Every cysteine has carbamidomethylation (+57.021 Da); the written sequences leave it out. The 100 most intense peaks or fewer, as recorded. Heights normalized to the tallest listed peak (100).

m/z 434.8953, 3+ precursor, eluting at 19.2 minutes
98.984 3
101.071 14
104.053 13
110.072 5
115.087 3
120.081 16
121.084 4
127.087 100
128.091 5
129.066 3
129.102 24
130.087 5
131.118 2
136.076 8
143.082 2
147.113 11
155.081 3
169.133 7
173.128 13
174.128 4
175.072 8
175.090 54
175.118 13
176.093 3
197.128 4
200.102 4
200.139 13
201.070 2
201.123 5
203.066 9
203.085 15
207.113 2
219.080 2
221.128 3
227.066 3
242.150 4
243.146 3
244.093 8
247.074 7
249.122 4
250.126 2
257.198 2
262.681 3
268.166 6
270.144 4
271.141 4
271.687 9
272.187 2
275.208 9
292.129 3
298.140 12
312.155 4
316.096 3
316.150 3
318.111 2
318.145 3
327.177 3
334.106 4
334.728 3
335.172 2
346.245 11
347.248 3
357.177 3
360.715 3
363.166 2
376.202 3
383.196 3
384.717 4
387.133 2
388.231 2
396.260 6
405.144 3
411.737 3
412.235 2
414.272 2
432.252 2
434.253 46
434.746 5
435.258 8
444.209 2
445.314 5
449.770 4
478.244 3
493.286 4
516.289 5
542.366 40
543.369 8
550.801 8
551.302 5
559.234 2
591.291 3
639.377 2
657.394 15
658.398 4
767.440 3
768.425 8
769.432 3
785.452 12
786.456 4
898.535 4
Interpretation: AMDSLQDPVAKK
Estimated probability: 0.99
Modified residues: none
Monoisotopic mass: 1301.6649 Da
Error: -0.7 ppm
Explained intensity: 48%
Observed mass: 1301.664 Da
Residues the ladder does not order: A1-M2
Annotation: a2 at 175.090 | y5 at 542.366 | y1-H2O at 129.102 | b2 at 203.085 | y6 at 657.394 | imm. Q at 101.071 | imm. M at 104.053 | y7 at 785.452 | internal DSL-H2O at 298.140 | y1 at 147.113 | y3 at 346.245 | y5^2 at 271.687 | y2 at 275.208 | y5 isotope at 543.369 | y10^2 at 550.801 | y7-NH3 at 768.425 | internal PVAK at 396.260 | internal PVA at 268.166 | y1-NH3 at 130.087 | y10^2 isotope at 551.302 | y4 at 445.314 | internal MDS at 334.106 | y7-NH3^2 at 384.717 | y6 isotope at 658.398 | y7 isotope at 786.456 | y8 at 898.535 | y9^2 at 493.286 | y8^2 at 449.770 | internal DPV at 312.155 | internal DPVA at 383.196 | internal LQD at 357.177 | y3 isotope at 347.248 | a2 isotope at 176.093 | internal DSL at 316.150 | y7-H2O at 767.440 | b4 at 405.144 | y7-NH3 isotope at 769.432 | internal MDS-H2O at 316.096 | internal DSLQ at 444.209 | y5^2 isotope at 272.187 | y6-H2O at 639.377 | b3 at 318.111 | y2-H2O at 257.198 | b4-H2O at 387.133

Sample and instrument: Species sampled: Caulobacter vibrioides. Experimental condition: strain: NA1000 derivative; material: cells; extract: anti-FLAG co-immunoprecipitation after formaldehyde crosslinking. Proteins were subjected to digestion with trypsin. The spectra come from Q Exactive Plus, and fragmentation was by HCD.